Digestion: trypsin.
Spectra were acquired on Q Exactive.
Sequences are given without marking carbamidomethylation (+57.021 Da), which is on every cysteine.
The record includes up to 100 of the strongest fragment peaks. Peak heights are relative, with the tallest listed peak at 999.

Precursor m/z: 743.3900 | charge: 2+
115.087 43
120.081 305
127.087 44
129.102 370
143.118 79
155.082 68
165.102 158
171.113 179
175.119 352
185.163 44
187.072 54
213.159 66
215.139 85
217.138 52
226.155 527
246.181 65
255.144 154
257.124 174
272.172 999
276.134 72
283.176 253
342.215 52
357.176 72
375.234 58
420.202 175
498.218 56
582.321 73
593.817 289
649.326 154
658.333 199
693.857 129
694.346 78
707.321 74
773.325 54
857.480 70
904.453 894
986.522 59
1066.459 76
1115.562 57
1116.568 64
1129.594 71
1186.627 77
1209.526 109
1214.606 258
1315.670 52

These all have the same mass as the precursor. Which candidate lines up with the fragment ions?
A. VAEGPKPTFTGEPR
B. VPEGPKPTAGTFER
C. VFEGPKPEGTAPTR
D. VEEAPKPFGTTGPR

It's A: VAEGPKPTFTGEPR. Matched b and y ion counts: 13 for A, 2 for B, 2 for C and 4 for D.

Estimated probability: 99%
Ions assigned:
120.081 → Imm-F
127.087 → internal-GP-28
143.118 → a2
155.082 → internal-GP
171.113 → b2
175.119 → y1
187.072 → internal-EG
226.155 → internal-PK
255.144 → y2-17
272.172 → y2
283.176 → internal-GPK
357.176 → b4
582.321 → b6
593.817 → y11^2
649.326 → y12-18^2
658.333 → y12^2
693.857 → y13^2
904.453 → y8
1129.594 → y10
1186.627 → y11
1214.606 → b12
1315.670 → y12